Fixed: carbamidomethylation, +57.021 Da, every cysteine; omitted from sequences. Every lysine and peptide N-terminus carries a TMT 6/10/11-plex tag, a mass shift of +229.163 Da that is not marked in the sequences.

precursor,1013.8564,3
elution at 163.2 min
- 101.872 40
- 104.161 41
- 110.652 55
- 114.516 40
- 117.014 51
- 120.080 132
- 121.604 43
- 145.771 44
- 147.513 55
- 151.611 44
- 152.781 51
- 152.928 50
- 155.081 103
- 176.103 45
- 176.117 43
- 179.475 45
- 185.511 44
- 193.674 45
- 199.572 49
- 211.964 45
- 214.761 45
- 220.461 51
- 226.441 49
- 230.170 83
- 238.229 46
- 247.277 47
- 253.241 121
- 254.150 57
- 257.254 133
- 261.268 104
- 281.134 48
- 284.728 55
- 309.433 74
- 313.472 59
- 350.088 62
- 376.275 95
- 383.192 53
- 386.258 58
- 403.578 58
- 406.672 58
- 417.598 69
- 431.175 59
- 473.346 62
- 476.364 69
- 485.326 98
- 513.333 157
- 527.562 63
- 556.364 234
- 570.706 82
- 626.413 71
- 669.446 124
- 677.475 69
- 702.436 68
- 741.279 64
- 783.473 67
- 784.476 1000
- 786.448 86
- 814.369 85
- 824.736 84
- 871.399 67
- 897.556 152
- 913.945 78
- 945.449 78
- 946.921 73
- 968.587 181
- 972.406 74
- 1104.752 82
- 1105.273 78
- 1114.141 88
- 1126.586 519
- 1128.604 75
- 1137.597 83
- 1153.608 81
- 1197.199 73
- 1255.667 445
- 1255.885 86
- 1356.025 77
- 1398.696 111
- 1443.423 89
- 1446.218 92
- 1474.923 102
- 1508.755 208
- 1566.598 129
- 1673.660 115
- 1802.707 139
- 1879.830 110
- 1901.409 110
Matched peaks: y1+ +K 376.275, y2+ +H 513.333, y3+ +L 626.413, y4+ +C 786.448, y7+ +PNE 1126.586, y11+ 1508.755, b2+ +GV 386.258, b3+ +V 485.326, b4+ +A 556.364, b5+ +I 669.446, b6+ +D 784.476, b7+ +I 897.556, b8+ +A 968.587, b11+ +GDD 1255.667, int PG 155.081, int PGV 254.150, int EPGV 383.192, imm F 120.080, whole tag 230.170
Peptide call: GVVAIDIAGDDFEPGVEPNECLHK
Confidence in the match: 0.99
Close rivals: nothing close
Chemical formula: C128[13C]8H213N31[15N]2O43S
Share of listed intensity explained: 45%
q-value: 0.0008
Protein's organism: Mytilus galloprovincialis
Precursor neutral mass: 3038.547 Da

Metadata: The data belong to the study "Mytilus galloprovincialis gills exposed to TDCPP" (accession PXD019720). Organism of origin: Mytilus galloprovincialis. Gill proteins extracted in urea/thiourea/CHAPS, pooled (4 gills), acetone-precipitated, reduced, alkylated, trypsin-digested, TMT6plex-labelled, high-pH reversed-phase fractionated (8 fractions); nanoLC-MS/MS on an LTQ Orbitrap Elite. Conditions of this sample: run type: fraction series; material: gills; mixed conditions: control, solvent control (acetone) and TDCPP 10 µg/L at 7 and 28 days; extract: high pH reversed-phase peptide fraction; fraction: fraction 3. The sample was digested using trypsin. The experiment used LTQ Orbitrap Elite as its mass spectrometer.